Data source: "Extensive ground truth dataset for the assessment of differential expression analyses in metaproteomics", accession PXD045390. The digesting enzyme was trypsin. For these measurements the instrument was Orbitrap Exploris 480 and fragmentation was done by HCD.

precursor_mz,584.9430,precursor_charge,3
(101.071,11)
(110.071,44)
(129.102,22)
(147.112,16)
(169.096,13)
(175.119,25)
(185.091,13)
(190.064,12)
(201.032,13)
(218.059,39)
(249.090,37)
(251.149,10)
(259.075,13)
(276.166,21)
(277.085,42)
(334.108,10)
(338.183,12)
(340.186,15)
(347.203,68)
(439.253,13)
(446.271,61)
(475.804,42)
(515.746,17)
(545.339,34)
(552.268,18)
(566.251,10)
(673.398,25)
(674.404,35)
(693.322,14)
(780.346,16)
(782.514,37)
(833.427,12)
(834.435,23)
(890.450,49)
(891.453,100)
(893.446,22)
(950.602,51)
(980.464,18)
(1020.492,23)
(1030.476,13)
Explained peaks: {"imm(H)": 110.07, "y1": 175.12, "y7": 893.45, "y8": 980.46, "y6": 780.35, "y5": 693.32, "y2": 338.18, "b2": 251.15}
Likeliest peptide: HLM(ox)THHSLSPEEYR (confident)
Mods: oxidation on M3; Elemental formula: C75H113N23O24S; Monoisotopic mass: 1751.8050 Da; Error: +1.3 ppm; Bonds covered: 7 of 13; Precursor neutral mass: 1751.807 Da
Likely also present: M(ox)EGC(cam)QVVATR (2+, m/z 583.77): y2 276.17, b2 277.09, b3 334.11, y3 347.20, y4 446.27, y5 545.34, y6 673.40, y7 833.43, y8 890.45